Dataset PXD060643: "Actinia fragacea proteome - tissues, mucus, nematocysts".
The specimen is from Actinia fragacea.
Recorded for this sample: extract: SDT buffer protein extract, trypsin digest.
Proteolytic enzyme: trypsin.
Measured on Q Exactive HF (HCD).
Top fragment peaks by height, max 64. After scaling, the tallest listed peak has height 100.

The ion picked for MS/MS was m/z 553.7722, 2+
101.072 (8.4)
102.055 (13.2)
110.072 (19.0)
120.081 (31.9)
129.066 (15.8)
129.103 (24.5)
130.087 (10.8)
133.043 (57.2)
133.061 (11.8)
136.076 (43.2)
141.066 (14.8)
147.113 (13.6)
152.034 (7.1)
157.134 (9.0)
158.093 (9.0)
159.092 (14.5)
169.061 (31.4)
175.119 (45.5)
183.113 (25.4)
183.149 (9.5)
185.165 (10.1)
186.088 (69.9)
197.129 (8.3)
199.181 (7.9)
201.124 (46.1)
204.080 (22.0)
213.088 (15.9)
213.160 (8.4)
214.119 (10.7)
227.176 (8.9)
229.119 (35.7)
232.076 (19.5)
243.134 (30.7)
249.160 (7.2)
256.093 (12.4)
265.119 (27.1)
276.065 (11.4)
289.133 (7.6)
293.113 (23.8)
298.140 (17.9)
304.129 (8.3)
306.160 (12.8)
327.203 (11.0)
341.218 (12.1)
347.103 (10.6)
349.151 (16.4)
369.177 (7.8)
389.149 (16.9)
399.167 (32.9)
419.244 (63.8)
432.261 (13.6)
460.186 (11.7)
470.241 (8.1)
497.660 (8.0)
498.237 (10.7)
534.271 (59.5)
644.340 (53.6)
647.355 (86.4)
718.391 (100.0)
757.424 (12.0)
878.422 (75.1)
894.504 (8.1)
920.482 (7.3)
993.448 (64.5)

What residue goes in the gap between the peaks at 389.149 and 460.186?
Observed difference: 71.037. Matching residue: alanine (A). Residue mass: 71.037.

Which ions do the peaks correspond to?
175.119 = y(1) | 306.160 = y(2) | 419.244 = y(3) | 534.271 = y(4) | 647.355 = y(5) | 718.391 = y(6) | 878.422 = y(7) | 993.448 = y(8) | 229.119 = b(2) | 389.149 = b(3) | 460.186 = b(4) | 158.093 = y(1)-NH3 | 289.133 = y(2)-NH3 | 201.124 = a(2) | 204.080 = int(C[Carbamidomethyl]A-CO) | 232.076 = int(C[Carbamidomethyl]A) | 276.065 = int(DC[Carbamidomethyl]) | 347.103 = int(DC[Carbamidomethyl]A) | 133.043 = imm C(cam)

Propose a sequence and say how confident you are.
LDC[Carbamidomethyl]ALDLMR
Confidence in the match: very high

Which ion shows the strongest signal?
Assignment for m/z 718.391: y(6), i.e. the last 6 residues (ALDLMR), charge 1+.

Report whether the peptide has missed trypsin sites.
Zero missed sites.